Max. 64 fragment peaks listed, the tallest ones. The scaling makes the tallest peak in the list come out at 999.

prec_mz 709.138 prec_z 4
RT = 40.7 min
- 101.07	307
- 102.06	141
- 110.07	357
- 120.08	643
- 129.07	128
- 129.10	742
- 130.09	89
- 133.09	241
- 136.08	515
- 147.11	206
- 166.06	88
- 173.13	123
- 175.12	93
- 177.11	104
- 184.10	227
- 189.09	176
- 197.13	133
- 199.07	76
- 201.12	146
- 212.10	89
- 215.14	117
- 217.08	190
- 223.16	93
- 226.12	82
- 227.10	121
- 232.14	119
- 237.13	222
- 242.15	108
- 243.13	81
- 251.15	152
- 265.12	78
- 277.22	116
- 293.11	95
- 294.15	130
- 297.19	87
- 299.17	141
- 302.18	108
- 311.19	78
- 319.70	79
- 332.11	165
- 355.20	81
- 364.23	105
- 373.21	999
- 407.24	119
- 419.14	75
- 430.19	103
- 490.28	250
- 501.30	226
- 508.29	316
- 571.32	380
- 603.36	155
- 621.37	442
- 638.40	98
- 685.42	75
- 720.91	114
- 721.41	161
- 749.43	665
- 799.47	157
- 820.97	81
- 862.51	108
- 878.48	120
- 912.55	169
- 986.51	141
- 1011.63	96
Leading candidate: VHGLTLQISEDSLSNK[Succinyl]VLNALKPEK, very high
Calculated mass: 2832.5233 Da | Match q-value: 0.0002 | From protein: Monofunctional C1-tetrahydrofolate synthase, mitochondrial (Mthfd1l, Q3V3R1) | Position in protein: 152-176 | Precursor neutral mass: 2832.523 Da | Order not shown by the fragments: V1-H2, S9-E10, S12-L13, S14-K16, A20-L21, P23-E24
Fragment ions: 101.07 [imm. Q]; 102.06 [imm. E]; 110.07 [imm. H]; 129.10 [y1-H2O]; 130.09 [y1-NH3]; 147.11 [y1]; 173.13 [IS-CO internal]; 189.09 [SE-CO internal]; 197.13 [LT-H2O internal]; 199.07 [SE-H2O internal]; 201.12 [IS internal]; 215.14 [LT internal]; 217.08 [SE internal]; 227.10 [PE internal]; 237.13 [b2]; 242.15 [y4-H2O++]; 294.15 [b3]; 299.17 [LNA internal]; 302.18 [b6-H2O++]; 311.19 [b6++]; 332.11 [SED internal]; 355.20 [y3-H2O]; 373.21 [y3]; 407.24 [b4]; 419.14 [SEDS internal]; 430.19 [SNK[Succinyl] internal]; 490.28 [b5-H2O]; 501.30 [y4]; 508.29 [b5]; 603.36 [b6-H2O]; 621.37 [b6]; 685.42 [y6]; 720.91 [y12++]; 721.41 [y12++ iso1]; 749.43 [b7]; 799.47 [y7]; 820.97 [y14++]; 862.51 [b8]; 878.48 [y15++]; 912.55 [y8]; 986.51 [y17++]; 1011.63 [y9]

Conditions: Taxon: Mus musculus. Proteins were cut into peptides with trypsin. Instrument used: Q Exactive HF. Fragmentation used: HCD.